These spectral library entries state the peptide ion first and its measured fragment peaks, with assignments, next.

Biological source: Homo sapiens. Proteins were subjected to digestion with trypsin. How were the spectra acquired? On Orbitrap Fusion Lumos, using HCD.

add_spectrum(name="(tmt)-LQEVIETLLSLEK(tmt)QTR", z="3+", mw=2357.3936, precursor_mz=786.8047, data=[(136.075, 14), (175.118, 23, "y1"), (178.321, 83), (178.340, 30), (213.087, 11), (230.169, 92, "cleaved tag"), (258.107, 17, "QE internal"), (315.259, 26, "a1"), (343.254, 48, "b1"), (381.245, 38, "y4^2"), (471.313, 25, "b2"), (600.355, 67, "b3"), (699.424, 100, "b4"), (709.424, 16, "y10^2"), (772.463, 24), (781.134, 39, "p-17^3"), (812.508, 50, "b5"), (830.488, 20, "y12^2"), (880.533, 11), (890.534, 16, "y5"), (941.549, 32, "b6"), (1001.068, 12), (1003.612, 22, "y6"), (1008.578, 17, "y15^2"), (1009.080, 34, "y15^2 13C"), (1024.595, 18, "b7-18"), (1042.606, 38, "b7"), (1043.595, 24), (1065.627, 21), (1073.619, 16, "y7-17"), (1090.636, 47, "y7"), (1093.136, 24), (1101.149, 30), (1101.641, 85), (1155.683, 14, "b8"), (1203.722, 31, "y8"), (1417.848, 17, "y10"), (1418.870, 20), (1546.897, 14, "y11"), (1661.005, 10)])
Conf.: 99%

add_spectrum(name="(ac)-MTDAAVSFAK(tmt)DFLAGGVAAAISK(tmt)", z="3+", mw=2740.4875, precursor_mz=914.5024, data=[(174.058, 9, "b1"), (178.320, 19), (178.340, 9), (217.081, 11, "TD internal"), (230.170, 27, "cleaved tag"), (288.119, 13, "TDA internal"), (372.122, 23, "b3-18"), (376.276, 54, "y1"), (390.133, 36, "b3"), (443.159, 9, "b4-18"), (461.170, 100, "b4"), (463.308, 94, "y2"), (532.207, 90, "b5"), (576.391, 58, "y3"), (631.276, 25, "b6"), (647.429, 47, "y4"), (663.401, 10, "SFAK(tmt) internal"), (691.399, 10, "FAK(tmt)D internal"), (700.296, 11, "b7-18"), (718.312, 10, "b7"), (718.466, 46, "y5"), (778.427, 23), (789.503, 54, "y6"), (804.477, 9), (877.503, 8), (888.574, 8, "y7"), (897.505, 13), (925.497, 13), (945.587, 9, "y8"), (1002.614, 23, "y9"), (1013.106, 9), (1038.578, 16), (1056.117, 11, "y17^2"), (1056.615, 23, "y17^2 13C"), (1073.650, 18, "y10"), (1109.623, 13), (1137.646, 10), (1208.690, 9), (1223.662, 13), (1322.723, 9)])
Conf.: 99%

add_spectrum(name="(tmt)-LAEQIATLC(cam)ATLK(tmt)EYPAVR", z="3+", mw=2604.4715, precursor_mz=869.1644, data=[(120.081, 27), (136.076, 15, "imm Y"), (175.119, 51, "y1"), (178.329, 100), (230.170, 95, "cleaved tag"), (315.259, 20, "a1"), (343.255, 31, "b1"), (376.275, 39), (392.745, 13), (414.291, 20, "b2"), (428.258, 12), (442.277, 27, "y4"), (489.360, 16), (543.335, 29, "b3"), (605.342, 38, "y5"), (671.394, 61, "b4"), (738.417, 13), (773.935, 26), (784.479, 31, "b5"), (851.466, 23), (854.822, 20), (855.512, 40, "b6"), (863.496, 41, "p-17^3"), (911.503, 21, "y14^2"), (937.059, 24), (938.555, 12, "b7-18"), (956.561, 17, "b7"), (968.562, 22), (1001.078, 32, "b14^2"), (1032.579, 22), (1083.107, 20), (1091.635, 18, "y7"), (1097.099, 18), (1132.119, 19, "y18^2"), (1132.626, 37, "y18^2 13C"), (1189.168, 13), (1209.678, 12), (1216.673, 27), (1225.180, 66), (1536.835, 15, "y11")])
Conf.: 99%

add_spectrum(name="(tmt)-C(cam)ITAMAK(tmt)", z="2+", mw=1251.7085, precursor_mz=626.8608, data=[(110.071, 5), (120.081, 5), (173.149, 7), (175.156, 5), (178.333, 17), (186.153, 7), (213.123, 9), (230.170, 84, "cleaved tag"), (362.206, 29, "a1"), (376.276, 37, "y1"), (390.201, 65, "b1"), (447.313, 34, "y2"), (475.290, 19, "a2"), (503.285, 29, "b2"), (560.302, 5), (578.352, 25, "y3"), (586.314, 5), (604.332, 33, "b3"), (604.850, 10), (609.833, 7), (617.859, 8, "p-18^2"), (647.375, 6, "a4"), (649.389, 27, "y4"), (657.360, 5, "b4-18"), (675.369, 42, "b4"), (750.436, 56, "y5"), (778.416, 5, "a5"), (783.444, 6), (784.115, 6), (806.409, 36, "b5"), (855.522, 6), (863.520, 30, "y6"), (877.445, 25, "b6"), (895.466, 8), (927.573, 6), (1023.549, 25), (1094.591, 12), (1095.592, 40), (1096.587, 60), (1097.597, 100)])
Conf.: 99%